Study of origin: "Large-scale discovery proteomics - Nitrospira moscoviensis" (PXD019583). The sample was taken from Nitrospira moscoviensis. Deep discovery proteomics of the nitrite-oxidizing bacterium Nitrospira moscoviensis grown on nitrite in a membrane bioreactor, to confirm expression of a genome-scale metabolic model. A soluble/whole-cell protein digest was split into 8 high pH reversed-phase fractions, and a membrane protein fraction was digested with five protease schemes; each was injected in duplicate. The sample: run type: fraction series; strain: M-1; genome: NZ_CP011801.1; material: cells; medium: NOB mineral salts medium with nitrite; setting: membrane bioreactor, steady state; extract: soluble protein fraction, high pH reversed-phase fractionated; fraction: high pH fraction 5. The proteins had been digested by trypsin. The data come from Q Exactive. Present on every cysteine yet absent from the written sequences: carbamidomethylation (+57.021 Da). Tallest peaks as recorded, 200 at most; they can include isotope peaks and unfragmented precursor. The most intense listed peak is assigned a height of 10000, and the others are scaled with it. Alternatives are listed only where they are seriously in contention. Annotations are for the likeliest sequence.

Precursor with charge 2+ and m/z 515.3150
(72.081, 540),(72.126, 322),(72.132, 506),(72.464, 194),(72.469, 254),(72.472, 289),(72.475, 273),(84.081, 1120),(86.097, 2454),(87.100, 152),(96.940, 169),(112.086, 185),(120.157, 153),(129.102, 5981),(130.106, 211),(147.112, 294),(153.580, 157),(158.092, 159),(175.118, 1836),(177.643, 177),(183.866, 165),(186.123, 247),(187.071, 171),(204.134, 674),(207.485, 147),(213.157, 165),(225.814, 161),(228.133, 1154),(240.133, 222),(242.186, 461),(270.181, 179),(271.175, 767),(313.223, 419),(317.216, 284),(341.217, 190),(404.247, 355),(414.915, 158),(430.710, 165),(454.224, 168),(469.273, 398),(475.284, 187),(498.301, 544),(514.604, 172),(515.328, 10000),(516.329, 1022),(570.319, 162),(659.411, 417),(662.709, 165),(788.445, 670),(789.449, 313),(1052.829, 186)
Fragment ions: 147.112 [y1 +K], 204.134 [y2 +G], 317.216 [y3 +I], 404.247 [y4 +S], 475.284 [y5 +A], 659.411 [y7 +AL], 788.445 [y8 +E], 242.186 [b2 +LK], 129.102 [y1-H2O], 186.123 [y2-H2O], 84.081 [imm. K-NH3], 86.097 [imm. L/I], 87.100 [imm. L/I isotope], 130.106 [y1-H2O isotope], 789.449 [y8 isotope]
Likeliest peptide: LKEALASIGK [0.99]
Elemental formula: C46H84N12O14
Precursor mass error: -7.3 ppm
Protein: Transcriptional regulator, NifA subfamily, Fis Family (NITMOv2_4005, A0A0K2GHP8)
Position in protein: 406-415
Taxon: Nitrospira moscoviensis
Precursor neutral mass: 1028.615 Da